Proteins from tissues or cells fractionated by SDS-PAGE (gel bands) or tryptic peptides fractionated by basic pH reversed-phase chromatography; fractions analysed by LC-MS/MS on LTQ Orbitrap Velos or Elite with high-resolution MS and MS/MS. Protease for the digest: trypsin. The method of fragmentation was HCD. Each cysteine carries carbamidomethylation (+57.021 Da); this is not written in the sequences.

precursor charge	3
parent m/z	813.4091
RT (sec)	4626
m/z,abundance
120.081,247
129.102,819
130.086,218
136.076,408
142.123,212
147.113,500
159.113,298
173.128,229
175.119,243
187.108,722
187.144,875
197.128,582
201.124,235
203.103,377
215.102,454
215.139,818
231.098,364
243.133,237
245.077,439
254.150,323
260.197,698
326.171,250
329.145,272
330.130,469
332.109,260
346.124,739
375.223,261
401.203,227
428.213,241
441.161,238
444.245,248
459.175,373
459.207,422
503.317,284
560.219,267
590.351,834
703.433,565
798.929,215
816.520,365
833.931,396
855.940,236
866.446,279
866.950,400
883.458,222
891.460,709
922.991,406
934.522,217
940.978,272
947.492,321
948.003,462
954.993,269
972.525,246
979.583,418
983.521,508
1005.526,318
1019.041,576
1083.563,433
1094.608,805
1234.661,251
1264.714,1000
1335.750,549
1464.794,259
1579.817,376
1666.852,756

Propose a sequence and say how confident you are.
LTEDVDVSDEAGLDYLLSKDIK
P(correct): 99%

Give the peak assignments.
129.102 = y1-18, 130.086 = y1-17, 136.076 = immonium Y, 147.113 = y1, 159.113 = int. VS-28, 173.128 = int. LS-28, 187.108 = int. VS, 187.144 = a2, 197.128 = b2-18, 201.124 = int. LS, 203.103 = int. TE-28, 215.102 = int. DV, 215.139 = b2, 231.098 = int. TE, 245.077 = int. ED, 260.197 = y2, 326.171 = b3-18, 330.130 = int. DVD, 332.109 = int. SDE, 346.124 = int. TED, 375.223 = y3, 401.203 = int. VDVS, 444.245 = int. LSKD, 459.175 = int. EDVD, 459.207 = b4, 503.317 = y4, 590.351 = y5, 703.433 = y6, 816.520 = y7, 833.931 = y15^2+, 883.458 = y16^2+, 940.978 = y17^2+, 979.583 = y8, 1094.608 = y9, 1264.714 = y11, 1335.750 = y12, 1464.794 = y13, 1579.817 = y14, 1666.852 = y15

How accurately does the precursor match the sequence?
Theory gives m/z 813.4110; the error is then -2.3 ppm.

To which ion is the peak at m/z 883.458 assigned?
m/z 883.458 = y16^2+; the last 16 residues (VSDEAGLDYLLSKDIK), charge 2+.